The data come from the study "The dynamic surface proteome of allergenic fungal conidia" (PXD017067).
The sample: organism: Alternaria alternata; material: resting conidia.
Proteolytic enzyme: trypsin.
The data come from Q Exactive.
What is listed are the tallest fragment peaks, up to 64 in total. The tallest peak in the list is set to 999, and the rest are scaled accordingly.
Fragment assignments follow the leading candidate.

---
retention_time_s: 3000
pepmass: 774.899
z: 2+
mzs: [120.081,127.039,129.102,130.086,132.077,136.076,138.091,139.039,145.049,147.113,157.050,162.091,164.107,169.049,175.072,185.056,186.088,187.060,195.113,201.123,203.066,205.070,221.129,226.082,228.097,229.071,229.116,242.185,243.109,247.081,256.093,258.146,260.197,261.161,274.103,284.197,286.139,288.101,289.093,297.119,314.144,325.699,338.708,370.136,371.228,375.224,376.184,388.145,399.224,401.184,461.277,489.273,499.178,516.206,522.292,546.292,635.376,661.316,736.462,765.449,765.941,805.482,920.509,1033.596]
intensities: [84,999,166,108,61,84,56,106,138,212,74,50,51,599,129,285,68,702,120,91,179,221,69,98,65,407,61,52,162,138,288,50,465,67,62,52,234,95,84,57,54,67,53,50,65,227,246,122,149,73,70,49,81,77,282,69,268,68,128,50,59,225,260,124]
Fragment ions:
- 260.20: y2
- 256.09: b3-H2O
- 185.06: b2-H2O
- 522.29: y4
- 635.38: y5
- 920.51: y8
- 376.18: internal-LFD
- 286.14: internal-LDG
- 375.22: y3
- 805.48: y7
- 147.11: y1
- 203.07: b2
- 129.10: y1-H2O
- 399.22: internal-LDGI
- 175.07: a2
- 1033.60: y9
- 388.15: b4
- 130.09: y1-NH3
- 120.08: Imm-F
- 499.18: b5-NH3
- 516.21: b5
- 274.10: b3
- 314.14: internal-ANQ
- 242.19: y2-H2O
- 284.20: internal-GIL
- 370.14: b4-H2O
- 489.27: internal-ILFD
Proposed sequence: DSANQLDGILFDIK
Confidence: very strong
Modified residues: none | Elemental formula: C68H109N17O24 | Calculated mass: 1547.7831 Da | Matched intensity: 45% | Cleavages seen: 11 of 13 | Precursor neutral mass: 1547.783 Da | Order not fixed by the main ion series: D1-S2, G8-I9